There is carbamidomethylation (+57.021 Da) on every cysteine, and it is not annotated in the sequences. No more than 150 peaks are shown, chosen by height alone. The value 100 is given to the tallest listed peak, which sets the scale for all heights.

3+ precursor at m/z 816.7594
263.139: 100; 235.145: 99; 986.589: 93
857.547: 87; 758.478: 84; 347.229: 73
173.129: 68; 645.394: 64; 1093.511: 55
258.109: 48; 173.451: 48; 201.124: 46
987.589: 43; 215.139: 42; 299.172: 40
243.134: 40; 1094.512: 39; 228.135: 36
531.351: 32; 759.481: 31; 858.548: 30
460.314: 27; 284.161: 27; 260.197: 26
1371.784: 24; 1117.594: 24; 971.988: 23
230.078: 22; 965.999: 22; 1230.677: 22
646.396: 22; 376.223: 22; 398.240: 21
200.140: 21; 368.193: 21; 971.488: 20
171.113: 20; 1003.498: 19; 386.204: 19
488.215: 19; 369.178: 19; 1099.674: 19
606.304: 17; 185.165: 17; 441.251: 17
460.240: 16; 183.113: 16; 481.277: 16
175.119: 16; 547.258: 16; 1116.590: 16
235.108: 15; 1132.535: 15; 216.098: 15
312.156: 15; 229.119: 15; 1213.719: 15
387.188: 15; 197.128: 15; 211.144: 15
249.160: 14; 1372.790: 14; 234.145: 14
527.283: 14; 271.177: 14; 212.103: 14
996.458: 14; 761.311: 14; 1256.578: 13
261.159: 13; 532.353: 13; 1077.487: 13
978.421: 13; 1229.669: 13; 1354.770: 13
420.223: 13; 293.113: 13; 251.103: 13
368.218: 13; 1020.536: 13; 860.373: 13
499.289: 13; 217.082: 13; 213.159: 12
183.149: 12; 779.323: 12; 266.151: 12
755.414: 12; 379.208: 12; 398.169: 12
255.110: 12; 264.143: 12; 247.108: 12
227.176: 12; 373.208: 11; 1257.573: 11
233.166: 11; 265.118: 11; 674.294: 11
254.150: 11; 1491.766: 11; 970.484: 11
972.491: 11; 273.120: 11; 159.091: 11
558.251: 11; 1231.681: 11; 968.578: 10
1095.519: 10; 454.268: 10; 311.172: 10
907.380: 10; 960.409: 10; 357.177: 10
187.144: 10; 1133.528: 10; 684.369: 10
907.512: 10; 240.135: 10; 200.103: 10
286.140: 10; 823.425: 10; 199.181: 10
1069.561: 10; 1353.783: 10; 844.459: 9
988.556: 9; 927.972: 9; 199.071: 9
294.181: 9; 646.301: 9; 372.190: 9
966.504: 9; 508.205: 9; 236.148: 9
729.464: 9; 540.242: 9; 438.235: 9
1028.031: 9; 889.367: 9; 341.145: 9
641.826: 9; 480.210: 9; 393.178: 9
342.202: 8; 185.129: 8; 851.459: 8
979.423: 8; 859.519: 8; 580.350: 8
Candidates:
* GAEYSN[Deamidated]GVGAAVGTNLEVINALSLK [high, 95%]
Modified residues: deamidation on N6 | Theoretical neutral mass: 2447.2544 Da | Error: +0.8 ppm | Share of listed intensity explained: 36% | Cleavages seen: 16 of 24 | Protein match: Cytidylyltransferase (spsF, D5RFG0) | Species: Fusobacterium nucleatum | Observed mass: 2447.256 Da | Stretches of unproven order: G1-E3, Y4-S5, N6-V8, G9-A10, G13-T14, L24-K25
Peak identities: 260.197 y2, 347.229 y3, 460.314 y4, 531.351 y5, 645.394 y6, 758.478 y7, 857.547 y8, 986.589 y9, 1099.674 y10, 1213.719 y11, 1371.784 y13, 258.109 b3, 508.205 b5, 779.323 b8, 907.380 b10, 978.421 b11, 1077.487 b12, 968.578 y9-H2O, 1353.783 y13-H2O, 1354.770 y13-NH3, 761.311 b8-H2O, 889.367 b10-H2O, 960.409 b11-H2O, 480.210 a5, 200.103 int. GAA, 228.135 int. VGA, 255.110 int. GTN-H2O, 273.120 int. GTN, 299.172 int. INA, 342.202 int. LEV, 357.177 int. NLE, 372.190 int. VGTN, 386.204 int. GTNL, 398.240 int. VINA, 532.353 y5 isotope, 646.396 y6 isotope, 759.481 y7 isotope, 858.548 y8 isotope, 979.423 b11 isotope, 987.589 y9 isotope, 1372.790 y13 isotope

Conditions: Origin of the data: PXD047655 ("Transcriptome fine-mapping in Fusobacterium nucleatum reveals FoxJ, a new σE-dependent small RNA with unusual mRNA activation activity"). The specimen is from Fusobacterium nucleatum subsp. nucleatum ATCC 23726. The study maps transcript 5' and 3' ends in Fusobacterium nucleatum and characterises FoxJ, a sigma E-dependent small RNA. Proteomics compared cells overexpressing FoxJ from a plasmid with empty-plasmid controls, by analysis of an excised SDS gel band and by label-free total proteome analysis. The sample: strain: ATCC 23726; material: cells; genome: NZ_CP028109.1. Digestion protease: trypsin. The mass spectrometer used was Orbitrap Fusion, with HCD as the fragmentation method.